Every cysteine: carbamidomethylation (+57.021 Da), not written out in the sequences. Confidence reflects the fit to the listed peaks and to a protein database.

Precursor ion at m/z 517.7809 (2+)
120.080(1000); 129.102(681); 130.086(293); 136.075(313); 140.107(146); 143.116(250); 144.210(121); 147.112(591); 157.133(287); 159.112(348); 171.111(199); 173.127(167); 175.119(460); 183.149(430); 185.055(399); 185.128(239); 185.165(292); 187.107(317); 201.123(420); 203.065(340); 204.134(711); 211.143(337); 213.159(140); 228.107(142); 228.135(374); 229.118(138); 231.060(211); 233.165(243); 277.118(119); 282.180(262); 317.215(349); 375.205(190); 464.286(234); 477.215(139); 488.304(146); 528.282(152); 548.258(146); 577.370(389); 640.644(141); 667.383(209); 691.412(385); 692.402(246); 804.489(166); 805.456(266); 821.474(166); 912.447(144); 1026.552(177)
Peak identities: imm F at 120.080 | y(1)-H2O at 129.102 | y(1)-NH3 at 130.086 | y(1) at 147.112 | y(2)-NH3 at 187.107 | a(2) at 203.065 | y(2) at 204.134 | b(2) at 231.060 | y(3) at 317.215 | y(4) at 464.286 | y(5) at 577.370 | y(6) at 691.412 | y(7) at 804.489
Best hit: DDLNLFIGK
Estimated confidence: 0.99
Modifications: none
Bond coverage: 7 of 8
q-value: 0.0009
Neutral mass: 1033.547 Da
Order not fixed by the main ion series: none

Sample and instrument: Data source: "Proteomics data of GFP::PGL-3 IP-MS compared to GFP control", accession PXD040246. The sample was obtained from Caenorhabditis elegans. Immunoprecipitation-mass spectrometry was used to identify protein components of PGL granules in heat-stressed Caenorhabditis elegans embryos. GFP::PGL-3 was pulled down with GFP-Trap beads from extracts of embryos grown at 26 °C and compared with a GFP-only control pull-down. Conditions of this sample: material: embryos; treatment: heat stress (26 °C); extract: GFP-Trap immunoprecipitation. The sample was digested using trypsin. Instrument: Orbitrap Exploris 480; fragmentation: HCD.